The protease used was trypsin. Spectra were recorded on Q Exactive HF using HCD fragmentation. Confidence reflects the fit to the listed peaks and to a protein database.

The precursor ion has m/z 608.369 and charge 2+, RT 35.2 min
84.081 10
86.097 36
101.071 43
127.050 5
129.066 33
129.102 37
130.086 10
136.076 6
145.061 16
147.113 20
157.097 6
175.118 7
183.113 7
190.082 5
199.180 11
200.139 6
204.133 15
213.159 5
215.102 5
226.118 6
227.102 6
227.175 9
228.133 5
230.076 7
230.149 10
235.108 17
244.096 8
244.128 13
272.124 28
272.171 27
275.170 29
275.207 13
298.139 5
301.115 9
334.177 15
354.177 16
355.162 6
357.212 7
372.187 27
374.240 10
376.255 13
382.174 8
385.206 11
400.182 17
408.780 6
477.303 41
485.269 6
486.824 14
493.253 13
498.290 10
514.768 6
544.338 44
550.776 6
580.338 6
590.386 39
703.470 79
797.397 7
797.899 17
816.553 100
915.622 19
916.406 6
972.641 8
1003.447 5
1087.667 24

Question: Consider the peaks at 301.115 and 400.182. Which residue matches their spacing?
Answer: With a residue mass of 99.068, valine (V) matches the gap of 99.067.

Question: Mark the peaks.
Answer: y1 147.11; y2 275.21; y3 376.26; y4 477.30; y5 590.39; y6 703.47; y7 816.55; y7^2 408.78; y8 915.62; y9 972.64; y9^2 486.82; y10 1087.67; y10^2 544.34; b2 129.07; b4 301.12; b5 400.18; y1-18 129.10; y1-17 130.09; b5-18 382.17; a2 101.07; a5 372.19; int GV 157.10; int IL-28 199.18; int VI 213.16; int IL 227.18; int TK 230.15; int N[Deamidated]GV 272.12; int N[Deamidated]GVI 385.21; K-17 immonium 84.08; L/I immonium 86.10

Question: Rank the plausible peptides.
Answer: GAN[Deamidated]GVILITTKK, 99%

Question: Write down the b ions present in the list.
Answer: b2, b4 and b5.

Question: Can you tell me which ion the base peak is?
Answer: mz=816.553; ion=y7; description=the last 7 residues (ILITTKK), charge 1+

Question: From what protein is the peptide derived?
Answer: TonB-linked outer membrane protein, SusC/RagA family (SAMN05192540_0482, A0A1H4JNK1, Maribacter dokdonensis), residues 231 to 242 (shared; other genes: 1).

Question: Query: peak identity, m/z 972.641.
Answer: m/z: 972.641 | Ion: y9 | Description: the last 9 residues (GVILITTKK), charge 1+